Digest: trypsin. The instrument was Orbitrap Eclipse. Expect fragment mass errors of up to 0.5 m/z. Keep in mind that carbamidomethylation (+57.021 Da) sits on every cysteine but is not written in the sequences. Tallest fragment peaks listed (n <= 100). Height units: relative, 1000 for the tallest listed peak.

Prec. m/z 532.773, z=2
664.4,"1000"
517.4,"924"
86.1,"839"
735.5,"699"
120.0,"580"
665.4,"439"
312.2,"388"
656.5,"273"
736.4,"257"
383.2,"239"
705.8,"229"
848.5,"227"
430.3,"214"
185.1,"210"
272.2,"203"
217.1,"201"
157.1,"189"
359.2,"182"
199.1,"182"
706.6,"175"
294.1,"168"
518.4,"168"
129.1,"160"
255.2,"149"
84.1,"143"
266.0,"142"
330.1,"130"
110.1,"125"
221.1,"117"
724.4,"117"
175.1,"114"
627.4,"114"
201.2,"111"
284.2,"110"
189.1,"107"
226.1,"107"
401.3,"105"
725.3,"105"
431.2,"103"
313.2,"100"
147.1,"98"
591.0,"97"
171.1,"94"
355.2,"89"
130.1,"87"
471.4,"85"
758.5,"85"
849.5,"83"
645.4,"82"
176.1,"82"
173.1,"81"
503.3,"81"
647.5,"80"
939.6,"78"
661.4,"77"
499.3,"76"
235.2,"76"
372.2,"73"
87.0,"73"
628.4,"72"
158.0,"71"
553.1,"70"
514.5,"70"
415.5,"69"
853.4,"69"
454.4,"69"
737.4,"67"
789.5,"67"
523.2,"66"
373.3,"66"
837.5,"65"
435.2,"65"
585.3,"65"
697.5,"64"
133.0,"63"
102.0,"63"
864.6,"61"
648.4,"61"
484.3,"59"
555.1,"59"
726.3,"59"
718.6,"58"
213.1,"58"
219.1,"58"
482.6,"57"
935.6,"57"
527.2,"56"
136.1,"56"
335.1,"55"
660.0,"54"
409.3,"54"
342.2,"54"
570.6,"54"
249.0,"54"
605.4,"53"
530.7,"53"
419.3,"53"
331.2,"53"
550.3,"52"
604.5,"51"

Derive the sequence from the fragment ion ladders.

With a charge of 2+, the precursor at m/z 532.773 amounts to 1063.531 Da as a neutral molecule.

The y ladder begins at 19.018 (water plus a proton) and is read from the C-terminus:
y1 175.1: +156.1 = R
y2 272.2: +97.1 = P
y3 359.2: +87.0 = S
y4 430.3: +71.1 = A
y5 517.4: +87.1 = S
y6 664.4: +147.0 = F
y7 735.5: +71.1 = A
y8 848.5: +113.0 = L/I
y9 935.6: +87.1 = S
Between the last y ion and the whole peptide (MH+): 128.9 = E

Beginning at a proton (1.007), read the b ions from the N-terminus:
b2 217.1: +216.1 = a gap (could be D + T, or E + S, in either order)
b3 330.1: +113.0 = L/I
b4 401.3: +71.2 = A

Record: peptide ESLAFSASPR, matched; mass 1063.530 Da, calculated. The mass differences alone cannot distinguish L from I.

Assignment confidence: 99%
Matched peaks: Imm-L/I = 86.1 | a(1) = 102.0 | Imm-F = 120.0 | y(1)-H2O = 157.1 | y(1) = 175.1 | a(2) = 189.1 | b(2)-H2O = 199.1 | b(2) = 217.1 | y(2)-NH3 = 255.2 | y(2) = 272.2 | b(3)-H2O = 312.2 | b(3) = 330.1 | y(3)-NH3 = 342.2 | y(3) = 359.2 | b(4)-H2O = 383.2 | b(4) = 401.3 | y(4) = 430.3 | y(5)-H2O = 499.3 | y(5) = 517.4 | y(5) iso1 = 518.4 | y(6) = 664.4 | y(6) iso1 = 665.4 | y(7) = 735.5 | y(7) iso1 = 736.4 | y(8) = 848.5 | y(8) iso1 = 849.5 | y(9) = 935.6